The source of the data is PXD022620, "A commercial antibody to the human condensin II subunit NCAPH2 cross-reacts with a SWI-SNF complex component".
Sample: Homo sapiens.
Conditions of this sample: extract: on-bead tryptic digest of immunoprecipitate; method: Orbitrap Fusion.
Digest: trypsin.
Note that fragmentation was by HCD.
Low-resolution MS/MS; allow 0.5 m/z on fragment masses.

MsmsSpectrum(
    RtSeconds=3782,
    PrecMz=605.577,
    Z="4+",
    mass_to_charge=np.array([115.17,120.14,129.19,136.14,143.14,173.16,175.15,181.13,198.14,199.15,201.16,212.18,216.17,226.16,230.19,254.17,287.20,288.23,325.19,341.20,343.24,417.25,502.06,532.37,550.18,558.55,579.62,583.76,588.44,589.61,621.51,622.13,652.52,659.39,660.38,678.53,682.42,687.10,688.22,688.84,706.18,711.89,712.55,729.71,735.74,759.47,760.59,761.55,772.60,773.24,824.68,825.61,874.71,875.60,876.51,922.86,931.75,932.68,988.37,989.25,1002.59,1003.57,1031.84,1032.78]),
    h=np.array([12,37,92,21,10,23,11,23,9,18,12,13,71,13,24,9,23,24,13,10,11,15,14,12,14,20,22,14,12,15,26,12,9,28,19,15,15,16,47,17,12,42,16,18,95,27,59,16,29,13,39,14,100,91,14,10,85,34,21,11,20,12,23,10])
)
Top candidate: SQAASILTKFQELKDVQDELR
How sure: confident, 99%
Mods: none; Formula: C105H175N29O36; Bond coverage: 16 of 20; Source protein: Structural maintenance of chromosomes protein 2 (SMC2, O95347); Residues: 669-689; Order not fixed by the main ion series: S1-Q2, L7-T8, K14-D15, D18-E19
Peak labels:
* 175.15 = y1
* 288.23 = y2
* 532.37 = y4
* 660.38 = y5
* 759.47 = y6
* 1002.59 = y8
* 558.55 = y9^2
* 687.10 = y11^2
* 760.59 = y12^2
* 824.68 = y13^2
* 931.75 = y15^2
* 988.37 = y16^2
* 1031.84 = y17^2
* 688.22 = y17^3
* 735.74 = y19^3
* 216.17 = b2
* 287.20 = b3
* 588.44 = b11^2
* 198.14 = b2-H2O
* 199.15 = b2-NH3
* 341.20 = b4-NH3
* 417.25 = y3 or a5
* 874.71 = y14^2 or y7
* 120.14 = F immonium
* 1003.57 = y8 iso1